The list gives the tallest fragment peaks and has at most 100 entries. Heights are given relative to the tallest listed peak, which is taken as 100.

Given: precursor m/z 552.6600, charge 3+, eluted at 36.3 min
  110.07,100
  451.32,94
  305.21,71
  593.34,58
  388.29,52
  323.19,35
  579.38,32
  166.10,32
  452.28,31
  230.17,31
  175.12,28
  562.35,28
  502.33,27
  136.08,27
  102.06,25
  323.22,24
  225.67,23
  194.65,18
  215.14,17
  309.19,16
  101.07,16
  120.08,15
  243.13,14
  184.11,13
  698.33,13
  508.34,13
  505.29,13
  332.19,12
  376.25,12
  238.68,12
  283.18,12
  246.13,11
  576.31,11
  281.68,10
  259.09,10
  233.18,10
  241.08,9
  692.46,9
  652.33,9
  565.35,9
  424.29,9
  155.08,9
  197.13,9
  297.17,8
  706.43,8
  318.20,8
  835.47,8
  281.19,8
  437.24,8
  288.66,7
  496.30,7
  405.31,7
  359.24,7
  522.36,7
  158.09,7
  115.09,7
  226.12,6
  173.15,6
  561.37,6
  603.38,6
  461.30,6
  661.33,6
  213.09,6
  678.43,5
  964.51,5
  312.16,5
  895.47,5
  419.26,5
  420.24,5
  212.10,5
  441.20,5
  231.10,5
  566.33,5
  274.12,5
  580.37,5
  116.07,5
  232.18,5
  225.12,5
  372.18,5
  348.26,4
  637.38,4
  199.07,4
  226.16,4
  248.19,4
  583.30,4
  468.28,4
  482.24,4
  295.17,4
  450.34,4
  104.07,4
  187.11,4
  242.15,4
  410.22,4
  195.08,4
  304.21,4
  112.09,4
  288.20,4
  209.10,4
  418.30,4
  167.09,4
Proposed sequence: K[+304.2071]C[+57.0215]LEELQK[+304.2071]
Chance of being right: 80%
Neutral mass: 1654.958 Da
Peak identities: y1 451.32, y1^2 226.16, y2 579.38, y3 692.46, b2 593.34, b2^2 297.17, b3 706.43, b4 835.47, b5 964.51, y2-H2O 561.37, y2-NH3 562.35, y2-NH3^2 281.68, b2-NH3 576.31, b2-NH3^2 288.66, a1 405.31, a2 565.35, a3 678.43, internal-LEE 372.18, immonium Q 101.07, immonium E 102.06, tag ion 305.21

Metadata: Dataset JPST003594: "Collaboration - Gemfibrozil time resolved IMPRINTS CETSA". Taxonomy: Homo sapiens. Experimental condition: strain: PC3; fraction: 8. The protease here was trypsin. Data were collected with HCD fragmentation on Q Exactive.